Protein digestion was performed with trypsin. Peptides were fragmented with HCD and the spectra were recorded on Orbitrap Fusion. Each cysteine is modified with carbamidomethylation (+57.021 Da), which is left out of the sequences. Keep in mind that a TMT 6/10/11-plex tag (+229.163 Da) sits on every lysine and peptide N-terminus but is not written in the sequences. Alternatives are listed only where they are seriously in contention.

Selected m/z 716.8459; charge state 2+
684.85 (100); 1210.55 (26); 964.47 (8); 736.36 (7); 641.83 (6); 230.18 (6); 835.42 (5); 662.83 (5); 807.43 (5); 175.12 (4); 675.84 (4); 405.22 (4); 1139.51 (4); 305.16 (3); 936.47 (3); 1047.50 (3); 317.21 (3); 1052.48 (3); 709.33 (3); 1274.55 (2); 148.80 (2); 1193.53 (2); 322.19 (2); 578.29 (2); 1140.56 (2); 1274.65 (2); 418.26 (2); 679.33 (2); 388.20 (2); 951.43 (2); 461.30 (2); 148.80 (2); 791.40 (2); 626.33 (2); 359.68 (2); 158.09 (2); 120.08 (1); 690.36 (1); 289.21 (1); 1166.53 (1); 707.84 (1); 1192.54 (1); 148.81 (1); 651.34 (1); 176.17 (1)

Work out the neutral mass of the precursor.
1431.677 Da; that is (m/z − 1.00728) times 2.

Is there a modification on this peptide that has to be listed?
Affirmative: oxidation on M8.

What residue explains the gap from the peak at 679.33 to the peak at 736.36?
Taking the difference yields 57.03, in agreement with glycine (G), residue mass 57.02.

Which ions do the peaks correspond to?
175.12 y1 +R
322.19 y2 +F
317.21 b1 +S
418.26 b2 +T
578.29 b3 +C
679.33 b4 +T
736.36 b5 +G
835.42 b6 +V
964.47 b7 +E
158.09 y1-NH3
305.16 y2-NH3
405.22 y3-CH4SO
1047.50 b8-CH4SO
289.21 a1
651.34 a4
807.43 a6
936.47 a7
684.85 parent-CH4SO^2+
707.84 parent-H2O^2+
120.08 imm. F

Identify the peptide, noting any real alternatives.
STCTGVEM(+15.99)FR
Estimated probability: 99%
Also possible: none close